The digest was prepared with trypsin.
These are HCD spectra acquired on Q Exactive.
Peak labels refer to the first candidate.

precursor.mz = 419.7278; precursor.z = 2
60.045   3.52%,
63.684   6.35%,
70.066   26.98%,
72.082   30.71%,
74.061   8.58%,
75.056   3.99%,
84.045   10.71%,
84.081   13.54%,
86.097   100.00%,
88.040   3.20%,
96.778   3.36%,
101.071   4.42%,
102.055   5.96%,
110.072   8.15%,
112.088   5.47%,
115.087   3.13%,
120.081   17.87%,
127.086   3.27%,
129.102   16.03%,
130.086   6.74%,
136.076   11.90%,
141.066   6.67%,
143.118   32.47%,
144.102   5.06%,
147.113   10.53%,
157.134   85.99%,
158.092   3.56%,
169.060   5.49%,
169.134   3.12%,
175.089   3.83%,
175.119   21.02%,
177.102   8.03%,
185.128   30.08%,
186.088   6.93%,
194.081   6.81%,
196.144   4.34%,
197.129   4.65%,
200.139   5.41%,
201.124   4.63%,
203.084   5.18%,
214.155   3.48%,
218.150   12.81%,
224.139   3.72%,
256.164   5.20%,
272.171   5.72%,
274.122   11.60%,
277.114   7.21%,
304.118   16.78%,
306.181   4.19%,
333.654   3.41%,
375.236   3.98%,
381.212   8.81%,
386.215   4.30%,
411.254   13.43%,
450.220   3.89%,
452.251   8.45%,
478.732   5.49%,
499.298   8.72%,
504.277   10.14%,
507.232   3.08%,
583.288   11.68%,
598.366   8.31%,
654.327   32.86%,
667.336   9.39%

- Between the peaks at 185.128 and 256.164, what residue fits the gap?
  With a residue mass of 71.037, alanine (A) matches the gap of 71.036.

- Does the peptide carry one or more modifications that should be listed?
  Negative.

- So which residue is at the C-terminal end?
  Lysine, K.

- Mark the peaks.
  {"Imm-K-NH3": 84.081, "Imm-L/I": 86.097, "y1-H2O": 129.102, "y1-NH3": 130.086, "Imm-Y": 136.076, "y1": 147.113, "a2": 157.134, "int. AM-CO": 175.089, "b2": 185.128, "y2-H2O": 200.139, "y2-NH3": 201.124, "int. AM": 203.084, "y2": 218.150, "b3": 256.164, "int. AMA": 274.122, "y3": 381.212, "y4": 452.251, "y5": 583.288, "y6": 654.327}

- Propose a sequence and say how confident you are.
  1. ALAMAYAK	99%

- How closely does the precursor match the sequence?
  Calculated m/z 419.7282 implies an error of -1.0 ppm.